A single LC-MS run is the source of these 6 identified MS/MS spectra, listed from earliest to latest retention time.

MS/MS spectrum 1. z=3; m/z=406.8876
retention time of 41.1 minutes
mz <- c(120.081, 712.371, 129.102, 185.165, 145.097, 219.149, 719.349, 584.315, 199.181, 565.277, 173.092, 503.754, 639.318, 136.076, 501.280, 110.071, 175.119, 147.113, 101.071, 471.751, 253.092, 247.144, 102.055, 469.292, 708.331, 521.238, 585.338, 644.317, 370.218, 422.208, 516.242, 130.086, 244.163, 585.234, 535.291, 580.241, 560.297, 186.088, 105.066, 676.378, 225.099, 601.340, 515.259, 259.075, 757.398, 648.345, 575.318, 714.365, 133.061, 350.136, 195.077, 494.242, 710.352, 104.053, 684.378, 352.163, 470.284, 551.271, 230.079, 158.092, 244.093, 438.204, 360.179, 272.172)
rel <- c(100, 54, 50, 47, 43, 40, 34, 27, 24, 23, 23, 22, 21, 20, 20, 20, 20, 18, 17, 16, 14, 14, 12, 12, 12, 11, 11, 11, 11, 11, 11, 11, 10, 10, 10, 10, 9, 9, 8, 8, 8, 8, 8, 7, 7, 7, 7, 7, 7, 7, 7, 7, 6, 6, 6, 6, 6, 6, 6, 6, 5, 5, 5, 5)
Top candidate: VIGGALKEEM[Oxidation]R - 90%
Monoisotopic mass: 1217.6438 Da | Error: -2.3 ppm | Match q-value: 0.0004 | Residues whose order the peaks leave open: G3-L6, E8-M10
Matched peaks: [(102.055, "imm(E)"), (104.053, "imm(M)"), (158.092, "y1-NH3"), (175.119, "y1"), (185.165, "a2"), (471.751, "y9-CH4SO++"), (503.754, "y9++"), (516.242, "y4-CH4SO"), (560.297, "y10++"), (580.241, "y4"), (708.331, "y5")]

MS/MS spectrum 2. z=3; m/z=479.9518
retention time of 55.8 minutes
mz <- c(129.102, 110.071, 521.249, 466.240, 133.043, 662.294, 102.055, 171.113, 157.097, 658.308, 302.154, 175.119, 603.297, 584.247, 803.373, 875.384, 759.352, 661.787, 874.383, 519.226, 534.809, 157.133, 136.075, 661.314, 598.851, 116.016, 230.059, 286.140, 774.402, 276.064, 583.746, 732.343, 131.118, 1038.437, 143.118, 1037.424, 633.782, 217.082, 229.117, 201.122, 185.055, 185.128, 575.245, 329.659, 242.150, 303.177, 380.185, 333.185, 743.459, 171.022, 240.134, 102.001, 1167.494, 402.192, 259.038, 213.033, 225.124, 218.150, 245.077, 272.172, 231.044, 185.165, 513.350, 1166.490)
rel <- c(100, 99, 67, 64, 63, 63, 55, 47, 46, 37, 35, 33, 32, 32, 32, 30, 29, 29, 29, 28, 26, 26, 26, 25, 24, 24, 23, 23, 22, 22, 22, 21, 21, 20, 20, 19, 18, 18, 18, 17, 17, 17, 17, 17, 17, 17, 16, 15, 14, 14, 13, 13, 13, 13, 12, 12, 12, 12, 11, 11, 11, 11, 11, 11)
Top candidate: LQKPDITELKPR - 90%
Monoisotopic mass: 1436.8351 Da | Error: -1.1 ppm | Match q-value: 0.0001 | Residues whose order the peaks leave open: L1-Q2, P4-E8, L9-K10
Matched peaks: [(102.055, "imm(E)"), (175.119, "y1"), (225.124, "b2-NH3"), (242.150, "b2"), (272.172, "y2"), (513.350, "y4"), (534.809, "y9++"), (598.851, "y10++")]
Likely interfering peptide: IGVEYDTHGMTGR [z=3] - b2 171.113, y3 333.185, y5 521.249, y6 658.308, y7 759.352, y8 874.383, y10 1166.490

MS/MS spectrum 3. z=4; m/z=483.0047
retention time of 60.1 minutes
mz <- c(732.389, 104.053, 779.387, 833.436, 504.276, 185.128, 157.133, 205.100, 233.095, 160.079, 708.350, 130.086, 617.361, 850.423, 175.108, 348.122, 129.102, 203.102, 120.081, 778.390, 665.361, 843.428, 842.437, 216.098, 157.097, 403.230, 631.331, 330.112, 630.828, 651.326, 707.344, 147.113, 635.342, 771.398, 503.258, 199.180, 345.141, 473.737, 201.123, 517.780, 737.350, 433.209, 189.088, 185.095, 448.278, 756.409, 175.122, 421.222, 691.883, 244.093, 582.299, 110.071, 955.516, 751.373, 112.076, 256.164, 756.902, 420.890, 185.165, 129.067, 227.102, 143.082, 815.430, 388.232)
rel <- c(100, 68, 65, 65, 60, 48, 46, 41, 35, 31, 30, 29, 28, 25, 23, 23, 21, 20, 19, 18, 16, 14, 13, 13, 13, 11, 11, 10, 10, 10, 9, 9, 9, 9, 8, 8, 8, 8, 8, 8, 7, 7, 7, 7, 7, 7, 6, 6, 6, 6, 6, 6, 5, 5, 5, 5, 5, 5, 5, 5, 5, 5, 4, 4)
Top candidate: TTTNEIADKIAGEHSLTK - 90%
Monoisotopic mass: 1927.9851 Da | Error: +2.4 ppm | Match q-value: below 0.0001 | Residues whose order the peaks leave open: T3-N4, A7-K9, G12-H14, S15-T17
Matched peaks: [(110.071, "imm(H)"), (129.102, "y1-H2O"), (130.086, "y1-NH3"), (147.113, "y1"), (175.108, "a2"), (185.095, "b2-H2O"), (203.102, "b2"), (448.278, "y4"), (635.342, "y12++"), (691.883, "y13++"), (756.409, "y14++"), (771.398, "y7"), (842.437, "y8"), (955.516, "y9")]
Likely interfering peptide: LAAGFDVNR [z=2] - b2 185.128, b3 256.164, y3 388.232, y4 503.258, y6 707.344

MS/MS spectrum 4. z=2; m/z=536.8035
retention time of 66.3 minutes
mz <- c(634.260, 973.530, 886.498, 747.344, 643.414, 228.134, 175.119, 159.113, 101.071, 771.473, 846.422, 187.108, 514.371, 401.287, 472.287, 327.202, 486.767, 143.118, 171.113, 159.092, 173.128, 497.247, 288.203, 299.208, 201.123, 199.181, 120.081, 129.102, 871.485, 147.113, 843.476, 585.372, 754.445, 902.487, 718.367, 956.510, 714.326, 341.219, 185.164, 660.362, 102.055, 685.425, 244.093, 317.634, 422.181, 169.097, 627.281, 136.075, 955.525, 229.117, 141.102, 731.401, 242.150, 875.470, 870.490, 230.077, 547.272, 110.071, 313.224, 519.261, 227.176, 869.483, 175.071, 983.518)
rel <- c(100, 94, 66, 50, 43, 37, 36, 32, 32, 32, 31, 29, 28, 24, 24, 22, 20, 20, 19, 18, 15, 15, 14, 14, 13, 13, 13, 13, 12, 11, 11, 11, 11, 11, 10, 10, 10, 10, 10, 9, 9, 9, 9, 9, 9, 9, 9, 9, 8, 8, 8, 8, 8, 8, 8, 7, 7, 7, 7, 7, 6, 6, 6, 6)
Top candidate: VSDQEILIR - 99%
Monoisotopic mass: 1071.5924 Da | Error: +0.0 ppm | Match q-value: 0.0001 | Residues whose order the peaks leave open: none
Matched peaks: [(101.071, "imm(Q)"), (102.055, "imm(E)"), (159.113, "a2"), (169.097, "b2-H2O"), (175.119, "y1"), (187.108, "b2"), (288.203, "y2"), (401.287, "y3"), (514.371, "y4"), (643.414, "y5"), (754.445, "y6-NH3"), (771.473, "y6"), (886.498, "y7"), (955.525, "y8-H2O"), (956.510, "y8-NH3"), (973.530, "y8")]
Likely interfering peptide: GGLVLPDC[Carbamidomethyl]SR [z=2] - b3 228.134, b4 327.202, y3 422.181, y5 634.260, y6 747.344

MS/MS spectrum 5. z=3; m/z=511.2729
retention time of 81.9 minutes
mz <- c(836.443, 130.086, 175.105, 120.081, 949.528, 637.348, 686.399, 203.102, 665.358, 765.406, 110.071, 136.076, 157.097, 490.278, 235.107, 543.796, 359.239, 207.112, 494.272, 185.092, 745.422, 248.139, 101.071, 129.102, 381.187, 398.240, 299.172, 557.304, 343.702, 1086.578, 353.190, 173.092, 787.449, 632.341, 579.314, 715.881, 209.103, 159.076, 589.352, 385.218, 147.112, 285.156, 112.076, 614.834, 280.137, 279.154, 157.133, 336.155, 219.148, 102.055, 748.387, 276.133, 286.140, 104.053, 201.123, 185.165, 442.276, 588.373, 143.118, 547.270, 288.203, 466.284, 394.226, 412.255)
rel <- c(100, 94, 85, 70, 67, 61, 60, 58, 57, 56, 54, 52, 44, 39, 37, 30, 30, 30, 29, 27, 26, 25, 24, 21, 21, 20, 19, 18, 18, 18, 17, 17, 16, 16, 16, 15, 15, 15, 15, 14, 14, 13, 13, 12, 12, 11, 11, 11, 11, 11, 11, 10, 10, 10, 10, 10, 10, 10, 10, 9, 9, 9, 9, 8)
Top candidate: TTTAAHLAQFMALR - 99%
Monoisotopic mass: 1530.7977 Da | Error: -0.5 ppm | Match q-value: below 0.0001 | Residues whose order the peaks leave open: L13-R14
Matched peaks: [(101.071, "imm(Q)"), (104.053, "imm(M)"), (110.071, "imm(H)"), (120.081, "imm(F)"), (173.092, "internal-TA"), (175.105, "a2"), (185.092, "b2-H2O"), (203.102, "b2"), (209.103, "internal-AH"), (248.139, "internal-QF-CO"), (276.133, "internal-QF"), (280.137, "internal-AAH"), (286.140, "b3-H2O"), (288.203, "y2"), (359.239, "y3"), (381.187, "internal-TAAH"), (490.278, "y4"), (543.796, "y9++"), (579.314, "y10++"), (614.834, "y11++"), (637.348, "y5"), (665.358, "y12++"), (715.881, "y13++"), (765.406, "y6"), (836.443, "y7"), (949.528, "y8"), (1086.578, "y9")]

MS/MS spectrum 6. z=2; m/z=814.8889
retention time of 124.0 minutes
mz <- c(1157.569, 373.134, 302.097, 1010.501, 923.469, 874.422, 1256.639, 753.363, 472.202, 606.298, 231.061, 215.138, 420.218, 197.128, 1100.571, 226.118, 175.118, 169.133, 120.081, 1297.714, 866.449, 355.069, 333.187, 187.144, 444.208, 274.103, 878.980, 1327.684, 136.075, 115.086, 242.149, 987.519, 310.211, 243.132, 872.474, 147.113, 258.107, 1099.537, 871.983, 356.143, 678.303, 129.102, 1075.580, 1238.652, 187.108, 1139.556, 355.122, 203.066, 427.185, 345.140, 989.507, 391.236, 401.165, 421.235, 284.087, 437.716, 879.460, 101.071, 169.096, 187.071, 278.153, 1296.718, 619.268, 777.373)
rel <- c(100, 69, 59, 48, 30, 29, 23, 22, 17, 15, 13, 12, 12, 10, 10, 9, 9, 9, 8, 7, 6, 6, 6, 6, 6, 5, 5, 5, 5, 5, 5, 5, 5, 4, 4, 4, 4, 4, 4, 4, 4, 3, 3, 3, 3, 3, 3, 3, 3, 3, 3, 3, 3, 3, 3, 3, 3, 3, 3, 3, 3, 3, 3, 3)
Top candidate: DDAAVFSGLFWSGTR - 99%
Monoisotopic mass: 1627.7631 Da | Error: +0.1 ppm | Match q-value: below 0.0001 | Residues whose order the peaks leave open: G13-T14
Matched peaks: [(120.081, "imm(F)"), (175.118, "y1"), (187.071, "internal-DA"), (203.066, "a2"), (231.061, "b2"), (242.149, "internal-AAV"), (258.107, "internal-DAA"), (274.103, "a3"), (284.087, "b3-H2O"), (302.097, "b3"), (333.187, "y3"), (345.140, "a4"), (355.122, "b4-H2O"), (373.134, "b4"), (420.218, "y4"), (444.208, "a5"), (472.202, "b5"), (606.298, "y5"), (619.268, "b6"), (753.363, "y6"), (866.449, "y7"), (923.469, "y8"), (1010.501, "y9"), (1139.556, "y10-H2O"), (1157.569, "y10"), (1256.639, "y11"), (1327.684, "y12")]

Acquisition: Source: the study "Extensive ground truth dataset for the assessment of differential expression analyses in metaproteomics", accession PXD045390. The proteins had been digested by trypsin. For these measurements the instrument was Orbitrap Exploris 480 and fragmentation was done by HCD.